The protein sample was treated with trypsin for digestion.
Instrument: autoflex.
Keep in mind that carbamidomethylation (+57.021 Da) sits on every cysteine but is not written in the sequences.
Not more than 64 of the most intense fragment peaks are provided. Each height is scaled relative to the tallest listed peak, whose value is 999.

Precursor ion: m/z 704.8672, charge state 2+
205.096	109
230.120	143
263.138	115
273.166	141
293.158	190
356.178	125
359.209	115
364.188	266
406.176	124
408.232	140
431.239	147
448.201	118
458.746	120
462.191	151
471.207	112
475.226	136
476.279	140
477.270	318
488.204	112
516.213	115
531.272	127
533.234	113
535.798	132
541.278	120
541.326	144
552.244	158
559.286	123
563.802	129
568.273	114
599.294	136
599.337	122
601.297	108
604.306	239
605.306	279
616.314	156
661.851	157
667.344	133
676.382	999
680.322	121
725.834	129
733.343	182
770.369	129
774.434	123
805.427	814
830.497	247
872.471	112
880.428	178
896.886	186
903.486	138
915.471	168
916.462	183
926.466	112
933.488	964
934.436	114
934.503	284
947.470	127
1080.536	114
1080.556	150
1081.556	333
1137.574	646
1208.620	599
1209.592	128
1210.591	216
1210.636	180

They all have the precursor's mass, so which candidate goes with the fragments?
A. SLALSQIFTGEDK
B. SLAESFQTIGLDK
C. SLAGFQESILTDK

Answer C: SLAGFQESILTDK.

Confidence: 99%
Ion assignments: y4+ 476.279 | y6+ 676.382 | y7+ 805.427 | y8+ 933.488 | y9+ 1080.556 | y10+ 1137.574 | y11+ 1208.620 | b6+ 604.306 | b7+ 733.343 | y8-NH3+ 916.462 | b9-H2O+ 915.471